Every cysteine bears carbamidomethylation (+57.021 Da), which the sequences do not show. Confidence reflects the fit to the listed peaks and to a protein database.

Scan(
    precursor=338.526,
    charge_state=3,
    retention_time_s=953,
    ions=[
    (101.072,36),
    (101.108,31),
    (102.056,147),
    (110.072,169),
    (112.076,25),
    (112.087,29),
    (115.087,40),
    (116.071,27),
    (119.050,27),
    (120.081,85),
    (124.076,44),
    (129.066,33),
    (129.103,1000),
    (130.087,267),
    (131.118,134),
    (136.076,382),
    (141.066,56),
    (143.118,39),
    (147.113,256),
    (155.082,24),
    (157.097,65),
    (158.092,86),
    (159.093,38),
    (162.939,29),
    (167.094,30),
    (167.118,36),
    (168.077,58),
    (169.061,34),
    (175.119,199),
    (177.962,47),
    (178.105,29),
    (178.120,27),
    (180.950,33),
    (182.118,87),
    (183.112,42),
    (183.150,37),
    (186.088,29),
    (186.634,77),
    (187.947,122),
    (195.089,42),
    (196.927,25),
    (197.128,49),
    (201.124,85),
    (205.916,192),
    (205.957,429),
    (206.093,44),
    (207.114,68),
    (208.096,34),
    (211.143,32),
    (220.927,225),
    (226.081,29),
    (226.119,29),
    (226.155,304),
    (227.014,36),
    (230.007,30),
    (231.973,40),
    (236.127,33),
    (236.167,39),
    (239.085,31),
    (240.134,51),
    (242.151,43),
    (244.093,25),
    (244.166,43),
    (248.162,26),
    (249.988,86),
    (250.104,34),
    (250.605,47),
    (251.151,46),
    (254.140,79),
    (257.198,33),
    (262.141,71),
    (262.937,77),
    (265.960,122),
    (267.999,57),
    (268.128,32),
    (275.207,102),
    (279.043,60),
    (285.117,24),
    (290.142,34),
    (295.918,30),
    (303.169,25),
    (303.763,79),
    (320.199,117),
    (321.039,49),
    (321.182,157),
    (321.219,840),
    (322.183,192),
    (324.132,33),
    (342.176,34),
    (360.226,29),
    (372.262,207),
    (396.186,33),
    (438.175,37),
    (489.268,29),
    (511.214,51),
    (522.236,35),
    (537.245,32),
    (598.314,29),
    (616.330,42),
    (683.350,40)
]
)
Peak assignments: imm(Q) 101.072 | imm(K) 101.108 | imm(E) 102.056 | y1-H2O 129.103 | y1-NH3 130.087 | y1 147.113 | y3-NH3^2+ 178.120 | y3^2+ 186.634 | b2 242.151 | y2-H2O 257.198 | y2 275.207 | y3 372.262 | y5-H2O 598.314 | y5 616.330
Proposed peptide: LQGVEDPKK
Reliability: 0.90
Alternatives: none close
Mods: none | Chemical formula: C44H76N12O15 | Monoisotopic mass: 1012.5553 Da | Bonds covered: 5 of 8 | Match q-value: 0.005 | Precursor neutral mass: 1012.556 Da | Residues the ladder does not order: L1-Q2, G3-V4, E5-D6

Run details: The sample derives from Drosophila melanogaster. Recorded for this sample: extract: affinity pull-down. The digesting enzyme was trypsin. Mass spectrometer: Q Exactive. Fragmentation method: HCD.